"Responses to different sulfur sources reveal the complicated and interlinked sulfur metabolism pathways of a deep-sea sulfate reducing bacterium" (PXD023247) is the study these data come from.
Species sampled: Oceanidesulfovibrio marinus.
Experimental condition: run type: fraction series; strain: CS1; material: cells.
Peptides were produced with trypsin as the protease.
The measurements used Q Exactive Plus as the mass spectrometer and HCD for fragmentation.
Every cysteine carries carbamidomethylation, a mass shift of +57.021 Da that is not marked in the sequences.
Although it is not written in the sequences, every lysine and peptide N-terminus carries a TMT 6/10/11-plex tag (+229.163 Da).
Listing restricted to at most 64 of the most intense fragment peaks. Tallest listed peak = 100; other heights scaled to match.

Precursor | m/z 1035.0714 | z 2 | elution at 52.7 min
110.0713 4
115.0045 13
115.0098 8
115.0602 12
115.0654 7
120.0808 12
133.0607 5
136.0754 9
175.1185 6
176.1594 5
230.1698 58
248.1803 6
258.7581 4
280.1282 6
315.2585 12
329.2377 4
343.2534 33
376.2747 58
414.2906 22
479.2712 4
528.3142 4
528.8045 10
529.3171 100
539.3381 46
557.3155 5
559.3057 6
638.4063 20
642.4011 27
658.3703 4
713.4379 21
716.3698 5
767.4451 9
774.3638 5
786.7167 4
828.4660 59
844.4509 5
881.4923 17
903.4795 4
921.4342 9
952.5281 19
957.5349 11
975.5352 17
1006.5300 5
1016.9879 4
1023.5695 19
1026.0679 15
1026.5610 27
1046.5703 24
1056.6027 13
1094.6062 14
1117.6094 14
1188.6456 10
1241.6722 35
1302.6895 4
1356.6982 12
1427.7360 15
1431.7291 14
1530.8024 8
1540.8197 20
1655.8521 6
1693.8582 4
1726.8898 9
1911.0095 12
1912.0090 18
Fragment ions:
376.27: y1
539.34: y2
638.41: y3
767.45: y4
881.49: y5
952.53: y6
1023.57: y7
1094.61: y8
1241.67: y9
1356.70: y10
1427.74: y11
1540.82: y12
1655.85: y13
1726.89: y14
343.25: b1
414.29: b2
529.32: b3
642.40: b4
713.44: b5
828.47: b6
975.54: b7
1046.57: b8
1117.61: b9
1188.65: b10
1302.69: b11
1431.73: b12
1530.80: b13
1693.86: b14
315.26: a1
1026.07: parent-H2O++
1026.56: parent-NH3++
120.08: F immonium
136.08: Y immonium
230.17: whole tag
Plausible peptides:
* LADIADFAAANEVYK - 99%
Elemental formula: C89[13C]8H151N19[15N]2O28
Monoisotopic mass: 2068.1247 Da
Mass error: +1.7 ppm
Explained intensity: 79%
Bonds covered: 14 of 14
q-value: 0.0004